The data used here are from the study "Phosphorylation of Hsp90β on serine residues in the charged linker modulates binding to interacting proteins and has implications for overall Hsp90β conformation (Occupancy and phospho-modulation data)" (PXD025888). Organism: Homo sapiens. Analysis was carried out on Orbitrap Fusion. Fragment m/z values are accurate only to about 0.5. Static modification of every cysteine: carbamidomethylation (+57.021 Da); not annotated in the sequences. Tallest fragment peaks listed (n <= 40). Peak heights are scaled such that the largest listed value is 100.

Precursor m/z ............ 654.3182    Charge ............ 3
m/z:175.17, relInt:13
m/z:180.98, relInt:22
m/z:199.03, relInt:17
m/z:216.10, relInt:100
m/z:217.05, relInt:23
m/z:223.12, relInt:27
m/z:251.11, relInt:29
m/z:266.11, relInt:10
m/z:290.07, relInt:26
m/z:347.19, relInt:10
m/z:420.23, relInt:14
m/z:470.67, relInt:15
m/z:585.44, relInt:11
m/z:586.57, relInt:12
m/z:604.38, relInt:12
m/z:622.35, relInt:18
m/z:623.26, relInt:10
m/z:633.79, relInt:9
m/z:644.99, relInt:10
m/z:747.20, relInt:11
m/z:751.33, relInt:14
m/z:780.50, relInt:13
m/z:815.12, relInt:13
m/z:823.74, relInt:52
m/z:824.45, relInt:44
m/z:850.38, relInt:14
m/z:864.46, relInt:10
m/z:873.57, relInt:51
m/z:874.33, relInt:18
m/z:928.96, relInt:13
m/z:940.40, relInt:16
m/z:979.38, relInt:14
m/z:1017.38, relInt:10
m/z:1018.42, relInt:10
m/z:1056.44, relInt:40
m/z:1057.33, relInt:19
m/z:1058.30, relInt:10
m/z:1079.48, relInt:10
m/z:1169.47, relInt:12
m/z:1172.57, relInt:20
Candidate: SQVSEEEGK[+8.0142]EVESDK[+8.0142]EK[+8.0142]
Probability correct: 0.99
Formula: C60[13C]18H129N15[15N]6O36; Calculated mass: 1959.9335 Da; Mass error: -0.4 ppm; Share of listed intensity explained: 47%; Backbone bonds with an ion: 9 of 16; Protein: Protein 4.1 (EPB41, P11171); Protein positions: 92-108; Species: Homo sapiens; Observed mass: 1959.933 Da
Annotation: b2-NH3 199.03, b2 216.10, y2-H2O or b5²⁺ 266.11, y3 420.23, y10²⁺ 586.57, y5-H2O 604.38, y5 622.35, y5+i 623.26, y6 751.33, y13²⁺ 780.50, y14²⁺ 823.74, y7 850.38, y15-H2O²⁺ 864.46, y15²⁺ 873.57, y8 979.38, y10 1172.57